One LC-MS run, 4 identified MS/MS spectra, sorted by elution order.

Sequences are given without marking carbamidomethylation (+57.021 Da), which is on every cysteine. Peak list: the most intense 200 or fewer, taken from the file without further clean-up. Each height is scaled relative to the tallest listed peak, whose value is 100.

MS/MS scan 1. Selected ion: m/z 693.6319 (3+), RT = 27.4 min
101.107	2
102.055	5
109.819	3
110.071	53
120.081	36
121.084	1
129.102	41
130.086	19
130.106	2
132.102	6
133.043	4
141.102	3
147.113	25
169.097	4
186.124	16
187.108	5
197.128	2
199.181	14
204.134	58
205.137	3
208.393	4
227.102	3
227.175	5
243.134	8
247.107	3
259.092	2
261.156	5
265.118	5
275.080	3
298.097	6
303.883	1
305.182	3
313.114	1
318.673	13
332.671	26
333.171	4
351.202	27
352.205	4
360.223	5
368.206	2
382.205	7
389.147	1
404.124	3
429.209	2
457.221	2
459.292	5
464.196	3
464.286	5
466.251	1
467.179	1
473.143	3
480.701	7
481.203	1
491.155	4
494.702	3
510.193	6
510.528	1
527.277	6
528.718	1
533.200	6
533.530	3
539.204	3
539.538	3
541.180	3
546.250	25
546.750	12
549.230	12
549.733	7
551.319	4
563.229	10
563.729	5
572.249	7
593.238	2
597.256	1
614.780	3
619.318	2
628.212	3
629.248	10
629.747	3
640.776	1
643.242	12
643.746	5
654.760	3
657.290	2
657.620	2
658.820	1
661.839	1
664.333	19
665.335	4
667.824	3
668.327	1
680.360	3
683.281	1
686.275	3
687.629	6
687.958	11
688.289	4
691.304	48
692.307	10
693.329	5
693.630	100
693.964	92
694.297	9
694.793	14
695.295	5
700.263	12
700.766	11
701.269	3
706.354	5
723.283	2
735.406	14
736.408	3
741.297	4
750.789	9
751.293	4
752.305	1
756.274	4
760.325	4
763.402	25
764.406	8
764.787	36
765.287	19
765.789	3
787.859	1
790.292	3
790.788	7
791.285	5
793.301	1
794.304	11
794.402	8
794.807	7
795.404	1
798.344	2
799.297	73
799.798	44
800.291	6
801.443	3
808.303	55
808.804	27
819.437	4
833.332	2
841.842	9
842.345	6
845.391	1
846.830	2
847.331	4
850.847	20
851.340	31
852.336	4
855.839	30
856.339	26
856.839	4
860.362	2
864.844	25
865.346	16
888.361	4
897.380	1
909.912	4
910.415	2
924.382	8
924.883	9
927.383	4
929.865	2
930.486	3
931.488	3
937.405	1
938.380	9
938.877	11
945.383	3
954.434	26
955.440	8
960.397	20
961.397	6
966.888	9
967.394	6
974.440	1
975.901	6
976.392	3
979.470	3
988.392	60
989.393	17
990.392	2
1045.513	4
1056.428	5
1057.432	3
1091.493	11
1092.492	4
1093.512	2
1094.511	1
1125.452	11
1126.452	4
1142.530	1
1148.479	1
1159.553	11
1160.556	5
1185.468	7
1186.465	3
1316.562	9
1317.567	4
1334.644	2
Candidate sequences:
1. (ac)-TERFDCHHCNESLFGK, probability 99%
Share of listed intensity explained: 70%
Annotated peaks:
y1	147.113
y2	204.134
y3	351.202
y4	464.286
y5	551.319
y6	680.360
y7	794.402
y8	954.434
y9	1091.493
y9^2	546.250
y10^2	614.780
b3	429.209
b5	691.304
b6	851.340
b7	988.392
b7^2	494.702
b8	1125.452
b8^2	563.229
b9^2	643.242
b10^2	700.263
b11^2	764.787
b12^2	808.303
b13^2	864.844
b14^2	938.380
b15^2	966.888
y1-H2O	129.102
y1-NH3	130.086
y2-H2O	186.124
y2-NH3	187.108
y8-NH3	937.405
y11-NH3^2	686.275
b11-NH3^2	756.274
b12-H2O^2	799.297
b13-H2O^2	855.839
b14-NH3^2	929.865
a7	960.397
p-H2O^3	687.629
p-NH3^3	687.958
p^3	693.630
int CN	275.080
int CH	298.097
int CNE	404.124
int CNES	491.155
int HCNE	541.180
imm. K	101.107
imm. E	102.055
imm. H	110.071
imm. F	120.081
imm. C(cam)	133.043
imm. F+i	121.084
y1-H2O+i	130.106
y2+i	205.137
y3+i	352.205
y9^2+i	546.750
b8^2+i	563.729
b9^2+i	643.746
p-NH3^3+i	688.289
b5+i	692.307
p^3+i	693.964
p^3+2i	694.297
b10^2+i	700.766
b10^2+2i	701.269
b11^2+i	765.287
b11^2+2i	765.789
y7+i	795.404
b12-H2O^2+i	799.798
b12^2+i	808.804
b6+i	852.336
b13-H2O^2+i	856.339
b13-H2O^2+2i	856.839
b13^2+i	865.346
b14^2+i	938.877
y8+i	955.440
a7+i	961.397
b15^2+i	967.394
b7+i	989.393
b7+2i	990.392
y9+i	1092.492
b8+i	1126.452
Further peaks fit a co-eluting peptide: RPCLHVPACKDPEEEEL, charge 3, m/z 693.66; its peaks: y1 132.102, b4 527.277, b5 664.333, b6 763.402, b8 931.488, y9 1148.479, y11 1316.562, b11 1334.644

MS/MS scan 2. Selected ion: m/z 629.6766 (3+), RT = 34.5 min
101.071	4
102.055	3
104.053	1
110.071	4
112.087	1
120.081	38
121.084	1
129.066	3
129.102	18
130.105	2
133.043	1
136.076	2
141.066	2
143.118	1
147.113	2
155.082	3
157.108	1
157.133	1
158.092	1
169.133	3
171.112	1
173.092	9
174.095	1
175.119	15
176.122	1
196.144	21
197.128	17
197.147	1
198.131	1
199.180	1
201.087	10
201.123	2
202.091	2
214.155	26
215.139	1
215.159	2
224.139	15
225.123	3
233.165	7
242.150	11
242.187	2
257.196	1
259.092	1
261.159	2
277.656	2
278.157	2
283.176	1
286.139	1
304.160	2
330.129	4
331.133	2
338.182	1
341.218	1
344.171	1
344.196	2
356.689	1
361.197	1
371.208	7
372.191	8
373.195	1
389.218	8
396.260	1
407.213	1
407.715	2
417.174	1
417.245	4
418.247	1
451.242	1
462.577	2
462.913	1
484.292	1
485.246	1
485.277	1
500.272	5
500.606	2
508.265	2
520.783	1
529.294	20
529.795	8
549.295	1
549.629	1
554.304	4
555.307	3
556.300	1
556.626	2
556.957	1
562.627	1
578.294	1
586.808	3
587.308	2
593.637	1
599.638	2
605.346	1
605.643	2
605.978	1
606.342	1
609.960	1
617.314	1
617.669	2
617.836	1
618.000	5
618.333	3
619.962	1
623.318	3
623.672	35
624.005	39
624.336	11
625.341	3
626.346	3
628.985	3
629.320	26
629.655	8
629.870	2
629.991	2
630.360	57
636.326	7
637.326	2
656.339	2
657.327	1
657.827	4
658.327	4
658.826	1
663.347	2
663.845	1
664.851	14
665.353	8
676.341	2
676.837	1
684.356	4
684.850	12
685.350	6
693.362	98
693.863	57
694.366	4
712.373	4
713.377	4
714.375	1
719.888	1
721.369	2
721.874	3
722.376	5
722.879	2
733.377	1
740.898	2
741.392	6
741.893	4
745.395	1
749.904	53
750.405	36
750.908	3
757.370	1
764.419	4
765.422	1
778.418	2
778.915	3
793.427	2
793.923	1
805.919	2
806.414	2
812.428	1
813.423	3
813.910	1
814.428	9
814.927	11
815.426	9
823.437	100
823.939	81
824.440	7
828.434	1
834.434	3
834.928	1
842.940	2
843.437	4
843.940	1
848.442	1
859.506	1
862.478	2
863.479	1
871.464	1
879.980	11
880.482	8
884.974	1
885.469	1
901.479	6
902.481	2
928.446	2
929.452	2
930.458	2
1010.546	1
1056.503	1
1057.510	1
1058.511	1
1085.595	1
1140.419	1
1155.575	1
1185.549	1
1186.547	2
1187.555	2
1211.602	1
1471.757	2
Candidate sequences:
1. QLFLGGVDRHKQFWR, probability 99%
Share of listed intensity explained: 69%
Annotated peaks:
y1	175.119
y2	361.197
y3	508.265
y4	636.326
y5	764.419
y6	901.479
y6^2	451.242
y7^2	529.294
y8^2	586.808
y10^2	664.851
y11^2	693.362
y12^2	749.904
y12^3	500.272
y13^2	823.437
y13^3	549.295
y14^2	879.980
b2	242.150
b3	389.218
y1-H2O	157.108
y1-NH3	158.092
y2-NH3	344.171
y7-NH3^2	520.783
y8-NH3	1155.575
y8-NH3^2	578.294
y10-NH3^2	656.339
y11-H2O^2	684.356
y11-NH3^2	684.850
y12-H2O^2	740.898
y12-NH3^2	741.392
y13-H2O^2	814.428
y13-NH3^2	814.927
y14-NH3^2	871.464
b2-H2O	224.139
b2-NH3	225.123
b3-H2O	371.208
b3-NH3	372.191
b4-H2O	484.292
b4-NH3	485.277
b8-H2O	812.428
b11-NH3^2	617.836
b14-NH3^2	848.442
a1	101.071
a2	214.155
p-H2O^3	623.672
int LG-CO	143.118
int LG	171.112
int LF-CO	233.165
int LF	261.159
imm. H	110.071
imm. R-NH3	112.087
imm. F	120.081
imm. F+i	121.084
y1+i	176.122
a2+i	215.159
b3-NH3+i	373.195
y12^3+i	500.606
y7^2+i	529.795
y13^3+i	549.629
y8^2+i	587.308
p-H2O^3+i	624.005
p-H2O^3+2i	624.336
y4+i	637.326
y10^2+i	665.353
y11-NH3^2+i	685.350
y11^2+i	693.863
y11^2+2i	694.366
y12-NH3^2+i	741.893
y12^2+i	750.405
y12^2+2i	750.908
y5+i	765.422
y13-NH3^2+i	815.426
y13^2+i	823.939
y13^2+2i	824.440
y14^2+i	880.482
y6+i	902.481

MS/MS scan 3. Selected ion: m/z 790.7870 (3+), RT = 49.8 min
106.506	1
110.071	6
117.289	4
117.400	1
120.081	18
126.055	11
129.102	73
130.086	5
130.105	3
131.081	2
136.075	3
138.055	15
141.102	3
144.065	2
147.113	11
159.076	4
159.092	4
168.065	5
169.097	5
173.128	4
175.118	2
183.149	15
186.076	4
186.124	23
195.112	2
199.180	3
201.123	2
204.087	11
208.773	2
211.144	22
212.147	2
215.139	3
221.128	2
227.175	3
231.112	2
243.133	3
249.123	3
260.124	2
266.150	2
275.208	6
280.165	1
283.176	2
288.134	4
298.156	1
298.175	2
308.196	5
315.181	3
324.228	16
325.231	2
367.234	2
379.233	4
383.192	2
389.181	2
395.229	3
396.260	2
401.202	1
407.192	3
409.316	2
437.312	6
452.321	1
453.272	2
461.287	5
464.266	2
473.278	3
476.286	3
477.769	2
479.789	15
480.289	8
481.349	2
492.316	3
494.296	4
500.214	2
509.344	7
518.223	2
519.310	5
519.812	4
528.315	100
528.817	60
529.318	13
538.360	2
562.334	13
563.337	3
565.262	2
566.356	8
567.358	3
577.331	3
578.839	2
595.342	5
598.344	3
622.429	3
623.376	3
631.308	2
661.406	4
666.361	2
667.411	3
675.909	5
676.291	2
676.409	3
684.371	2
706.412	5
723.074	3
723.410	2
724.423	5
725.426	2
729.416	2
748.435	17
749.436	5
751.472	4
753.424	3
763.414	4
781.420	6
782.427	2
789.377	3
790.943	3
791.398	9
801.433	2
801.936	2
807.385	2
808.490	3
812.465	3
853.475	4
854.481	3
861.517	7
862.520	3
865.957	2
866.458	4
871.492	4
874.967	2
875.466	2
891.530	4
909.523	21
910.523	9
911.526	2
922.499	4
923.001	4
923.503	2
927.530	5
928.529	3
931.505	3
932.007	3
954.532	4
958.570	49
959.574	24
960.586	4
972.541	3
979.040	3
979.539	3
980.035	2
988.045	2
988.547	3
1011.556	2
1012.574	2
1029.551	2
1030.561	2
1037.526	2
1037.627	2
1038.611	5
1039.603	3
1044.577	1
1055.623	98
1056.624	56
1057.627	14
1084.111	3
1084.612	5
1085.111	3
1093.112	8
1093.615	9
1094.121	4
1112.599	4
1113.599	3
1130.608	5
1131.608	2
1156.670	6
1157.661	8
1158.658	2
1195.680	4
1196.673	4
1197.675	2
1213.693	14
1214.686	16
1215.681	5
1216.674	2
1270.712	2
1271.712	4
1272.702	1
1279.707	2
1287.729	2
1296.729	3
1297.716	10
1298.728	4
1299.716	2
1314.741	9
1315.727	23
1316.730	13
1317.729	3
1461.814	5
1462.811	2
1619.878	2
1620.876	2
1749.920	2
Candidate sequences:
1. GKPLILEGTFTGTPPISVTWKK, probability 99%
Share of listed intensity explained: 79%
Annotated peaks:
y1	147.113
y2	275.208
y3	461.287
y4	562.334
y5	661.406
y6	748.435
y7	861.517
y8	958.570
y8^2	479.789
y9	1055.623
y9^2	528.315
y10	1156.670
y10^2	578.839
y11	1213.693
y12	1314.741
y13	1461.814
y15	1619.878
y16^2	874.967
y17^2	931.505
y18^2	988.045
y20^2	1093.112
b2	186.124
b3	283.176
b4	396.260
b5	509.344
b6	622.429
b7	751.472
b8	808.490
b11	1157.661
b12	1214.686
b13	1315.727
y1-H2O	129.102
y1-NH3	130.086
y9-H2O^2	519.310
y11-H2O	1195.680
y11-H2O^2	598.344
y12-H2O	1296.729
y15-H2O^2	801.433
y16-H2O^2	865.957
y16-NH3^2	866.458
y17-H2O^2	922.499
y18-H2O^2	979.040
y20-H2O^2	1084.111
y20-NH3^2	1084.612
b2-NH3	169.097
b3-NH3	266.150
b4-NH3	379.233
b5-NH3	492.316
b7-H2O^2	367.234
b9-H2O	891.530
b12-H2O	1196.673
b13-H2O	1297.716
a5	481.349
a13	1287.729
int GT-CO	131.081
int GT	159.076
int IS-CO	173.128
int PL-CO	183.149
int PP	195.112
int LI-CO	199.180
int IS	201.123
int PL	211.144
int LE-CO	215.139
int TF-CO	221.128
int LI	227.175
int TF-H2O	231.112
int LE	243.133
int TF	249.123
int TGT	260.124
int PIS-H2O	280.165
int TW	288.134
int PIS	298.175
int PPI	308.196
int WK	315.181
int PLI	324.228
int PPIS	395.229
int LEGT	401.202
int GTFT	407.192
int PLIL	437.312
int KPLI	452.321
int PPISV	494.296
int PLILE	566.356
int PPISVT	595.342
int PLILEG	623.376
int PISVTW	684.371
imm. F	120.081
imm. W	159.092
y1-H2O+i	130.105
int PL+i	212.147
int PLI+i	325.231
y8^2+i	480.289
y9-H2O^2+i	519.812
y9^2+i	528.817
y9^2+2i	529.318
y4+i	563.337
int PLILE+i	567.358
y6+i	749.436
y15-H2O^2+i	801.936
y7+i	862.520
y16^2+i	875.466
y17-H2O^2+i	923.001
y17-H2O^2+2i	923.503
y17^2+i	932.007
y8+i	959.574
y8+2i	960.586
y18-H2O^2+i	979.539
y18-H2O^2+2i	980.035
y18^2+i	988.547
y9+i	1056.624
y9+2i	1057.627
y20-NH3^2+i	1085.111
y20^2+i	1093.615
y20^2+2i	1094.121
b11+i	1158.658
b12-H2O+i	1197.675
b12+i	1215.681
b12+2i	1216.674
b13-H2O+i	1298.728
b13+i	1316.730
b13+2i	1317.729
y13+i	1462.811
y15+i	1620.876

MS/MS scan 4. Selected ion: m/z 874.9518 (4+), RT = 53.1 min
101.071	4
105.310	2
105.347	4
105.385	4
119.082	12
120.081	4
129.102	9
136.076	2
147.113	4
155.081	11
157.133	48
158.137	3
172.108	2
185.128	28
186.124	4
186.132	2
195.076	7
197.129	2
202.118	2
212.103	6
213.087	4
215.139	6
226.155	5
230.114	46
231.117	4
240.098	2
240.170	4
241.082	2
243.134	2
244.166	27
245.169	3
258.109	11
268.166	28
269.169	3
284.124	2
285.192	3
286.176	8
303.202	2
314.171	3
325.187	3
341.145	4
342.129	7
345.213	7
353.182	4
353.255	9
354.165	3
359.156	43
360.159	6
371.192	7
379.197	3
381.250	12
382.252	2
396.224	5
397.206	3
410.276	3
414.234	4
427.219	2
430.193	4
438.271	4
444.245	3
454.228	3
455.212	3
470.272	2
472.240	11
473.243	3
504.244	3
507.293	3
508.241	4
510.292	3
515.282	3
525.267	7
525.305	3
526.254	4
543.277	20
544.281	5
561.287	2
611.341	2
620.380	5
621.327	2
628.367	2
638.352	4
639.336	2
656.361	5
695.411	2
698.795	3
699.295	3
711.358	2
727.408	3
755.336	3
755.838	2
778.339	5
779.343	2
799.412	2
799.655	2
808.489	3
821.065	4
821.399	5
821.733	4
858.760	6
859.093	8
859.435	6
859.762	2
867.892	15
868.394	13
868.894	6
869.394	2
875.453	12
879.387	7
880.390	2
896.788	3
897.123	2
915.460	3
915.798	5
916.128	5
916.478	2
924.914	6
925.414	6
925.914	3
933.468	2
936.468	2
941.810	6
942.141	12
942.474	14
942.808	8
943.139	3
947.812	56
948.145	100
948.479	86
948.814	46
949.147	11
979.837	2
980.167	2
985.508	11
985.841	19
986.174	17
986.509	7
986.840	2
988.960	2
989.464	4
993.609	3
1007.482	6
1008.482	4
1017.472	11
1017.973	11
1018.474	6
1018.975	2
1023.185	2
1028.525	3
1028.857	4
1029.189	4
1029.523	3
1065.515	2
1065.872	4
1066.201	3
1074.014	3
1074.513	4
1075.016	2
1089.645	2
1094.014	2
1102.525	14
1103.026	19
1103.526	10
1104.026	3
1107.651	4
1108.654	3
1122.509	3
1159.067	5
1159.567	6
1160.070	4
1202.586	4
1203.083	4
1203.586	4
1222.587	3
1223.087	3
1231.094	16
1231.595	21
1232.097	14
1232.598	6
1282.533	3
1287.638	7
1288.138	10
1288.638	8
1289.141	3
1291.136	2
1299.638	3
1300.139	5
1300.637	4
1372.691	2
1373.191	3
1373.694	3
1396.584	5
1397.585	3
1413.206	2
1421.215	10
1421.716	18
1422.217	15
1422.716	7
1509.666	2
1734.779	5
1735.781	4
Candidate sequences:
1. AITQELPGLLGSLGLGKNPGALNCDKTGCSETPK, probability 99%
Share of listed intensity explained: 82%
Annotated peaks:
y1	147.113
y2	244.166
y3	345.213
y5	561.287
y7	778.339
y8	879.387
y9	1007.482
y9^2	504.244
y10	1122.509
y11	1282.533
y12	1396.584
y12^2	698.795
y13	1509.666
y13^2	755.336
y16	1734.779
y16^2	867.892
y17^2	924.914
y18^2	988.960
y19^2	1017.472
y20^2	1074.014
y21^2	1102.525
y22^2	1159.067
y23^2	1202.586
y24^2	1231.094
y24^3	821.065
y25^2	1287.638
y25^3	858.760
y27^2	1372.691
y27^3	915.460
y28^2	1421.215
y28^3	947.812
y29^3	985.508
y30^3	1028.525
b2	185.128
b3	286.176
b4	414.234
b5	543.277
b6	656.361
y1-H2O	129.102
y2-H2O	226.155
y9-H2O	989.464
y21-NH3^2	1094.014
y24-NH3^2	1222.587
b3-H2O	268.166
b4-H2O	396.224
b4-NH3	397.206
b5-H2O	525.267
b5-NH3	526.254
b6-H2O	638.352
b6-NH3	639.336
a2	157.133
a5	515.282
a6	628.367
int PG	155.081
int GK	186.124
int IT-H2O	197.129
int TQ-CO	202.118
int NP	212.103
int IT	215.139
int TQ	230.114
int QE-H2O	240.098
int EL	243.134
int QE	258.109
int TQE-H2O	341.145
int QEL-H2O	353.182
int TQE	359.156
int QEL	371.192
int LPGL	381.250
int PGLLG	438.271
int ITQE	472.240
int PGLLGS	525.305
imm. Q	101.071
a2+i	158.137
b2+i	186.132
int TQ+i	231.117
y2+i	245.169
b3-H2O+i	269.169
int TQE+i	360.159
int LPGL+i	382.252
int ITQE+i	473.243
b5+i	544.281
y12^2+i	699.295
y13^2+i	755.838
y7+i	779.343
y24^3+i	821.399
y24^3+2i	821.733
y25^3+i	859.093
y25^3+2i	859.435
y16^2+i	868.394
y16^2+2i	868.894
y16^2+3i	869.394
y8+i	880.390
y27^3+i	915.798
y27^3+2i	916.128
y17^2+i	925.414
y17^2+2i	925.914
y28^3+i	948.145
y28^3+2i	948.479
y28^3+3i	948.814
y29^3+i	985.841
y29^3+2i	986.174
y29^3+3i	986.509
y9+i	1008.482
y19^2+i	1017.973
y19^2+2i	1018.474
y19^2+3i	1018.975
y30^3+i	1028.857
y30^3+2i	1029.189
y30^3+3i	1029.523
y20^2+i	1074.513
y20^2+2i	1075.016
y21^2+i	1103.026
y21^2+2i	1103.526
y21^2+3i	1104.026
y22^2+i	1159.567
y22^2+2i	1160.070
y23^2+i	1203.083
y23^2+2i	1203.586
y24-NH3^2+i	1223.087
y24^2+i	1231.595
y24^2+2i	1232.097
y24^2+3i	1232.598
y25^2+i	1288.138
y25^2+2i	1288.638
y25^2+3i	1289.141
y27^2+i	1373.191
y27^2+2i	1373.694
y12+i	1397.585
y28^2+i	1421.716
y28^2+2i	1422.217
y28^2+3i	1422.716
y16+i	1735.781

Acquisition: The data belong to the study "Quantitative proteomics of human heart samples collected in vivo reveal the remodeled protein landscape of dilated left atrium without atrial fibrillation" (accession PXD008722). The sample was taken from Homo sapiens. Recorded for this sample: material: right atrium biopsy; clinical group: mitral valve regurgitation; fraction: 6. Digestion: trypsin. Fragmentation was carried out by HCD, with Q Exactive as the instrument.